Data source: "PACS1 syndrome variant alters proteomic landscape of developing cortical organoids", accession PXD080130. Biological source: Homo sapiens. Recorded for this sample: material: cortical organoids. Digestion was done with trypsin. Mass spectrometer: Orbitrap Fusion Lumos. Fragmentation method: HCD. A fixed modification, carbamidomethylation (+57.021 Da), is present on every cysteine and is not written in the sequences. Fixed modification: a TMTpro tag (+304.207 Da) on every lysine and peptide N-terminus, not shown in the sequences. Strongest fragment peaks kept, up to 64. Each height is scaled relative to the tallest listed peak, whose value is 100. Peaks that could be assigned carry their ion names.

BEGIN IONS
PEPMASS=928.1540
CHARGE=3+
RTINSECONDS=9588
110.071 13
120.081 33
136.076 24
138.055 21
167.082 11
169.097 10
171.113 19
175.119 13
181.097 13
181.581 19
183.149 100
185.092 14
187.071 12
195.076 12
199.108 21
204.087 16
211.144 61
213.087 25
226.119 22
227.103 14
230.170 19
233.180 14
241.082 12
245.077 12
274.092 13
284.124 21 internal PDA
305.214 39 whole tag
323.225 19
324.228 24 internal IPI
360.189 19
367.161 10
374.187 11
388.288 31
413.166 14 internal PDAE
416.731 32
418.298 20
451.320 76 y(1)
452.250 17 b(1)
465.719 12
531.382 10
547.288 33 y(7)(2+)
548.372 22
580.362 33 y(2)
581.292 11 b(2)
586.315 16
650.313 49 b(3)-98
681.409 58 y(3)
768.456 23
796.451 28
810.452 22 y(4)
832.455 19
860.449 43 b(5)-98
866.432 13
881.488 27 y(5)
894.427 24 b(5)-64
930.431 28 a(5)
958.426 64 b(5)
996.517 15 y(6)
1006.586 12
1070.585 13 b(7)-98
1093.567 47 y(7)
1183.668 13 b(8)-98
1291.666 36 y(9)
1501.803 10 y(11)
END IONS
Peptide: M[Oxidation]ES[Phospho]PIPILPLPTPDAETEK - 0.99
Formula: C109[13C]14H203N22[15N]4O41PS | Bond coverage: 12 of 18 | Source protein: Septin-5 (SEPTIN5, Q99719) | Species: Homo sapiens | Measured neutral mass: 2781.440 Da